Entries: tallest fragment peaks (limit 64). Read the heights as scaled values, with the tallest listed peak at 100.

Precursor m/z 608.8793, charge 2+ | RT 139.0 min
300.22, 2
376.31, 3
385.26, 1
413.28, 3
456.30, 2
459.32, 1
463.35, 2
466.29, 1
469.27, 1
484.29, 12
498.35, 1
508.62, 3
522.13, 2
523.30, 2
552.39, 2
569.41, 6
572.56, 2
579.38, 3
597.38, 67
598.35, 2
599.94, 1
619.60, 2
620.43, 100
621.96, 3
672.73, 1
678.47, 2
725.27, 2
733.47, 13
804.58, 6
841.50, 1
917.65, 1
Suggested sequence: AEVLALPFK[TMT6plex]
Confidence: 99%
Theoretical neutral mass: 1215.7430 Da; Error: +0.9 ppm; Bonds covered: 4 of 8; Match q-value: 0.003; Source protein: Integrator complex subunit 9 (INTS9, Q9NV88); Protein's organism: Homo sapiens; Neutral mass: 1215.744 Da
Explained peaks:
* 376.31 = y1
* 413.28 = b4
* 484.29 = b5
* 569.41 = a6
* 579.38 = b6-18
* 597.38 = b6
* 598.35 = b6 isotope
* 620.43 = y3
* 733.47 = y4
* 804.58 = y5
* 841.50 = b8

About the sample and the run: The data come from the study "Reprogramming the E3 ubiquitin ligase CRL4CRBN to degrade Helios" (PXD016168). The material is from Homo sapiens. Experimental condition: run type: fraction series; strain: Jurkat; material: cells; health: T-cell acute lymphoblastic leukemia cell line; time: 4 hours; tmt channels: vehicle (DMSO) x3, ALV1 1 µM, ALV2 1 µM; fraction: 9. Enzyme: trypsin. Which instrument and fragmentation? Orbitrap Fusion Lumos and CID. MS2 resolution: low (0.5 m/z tolerance).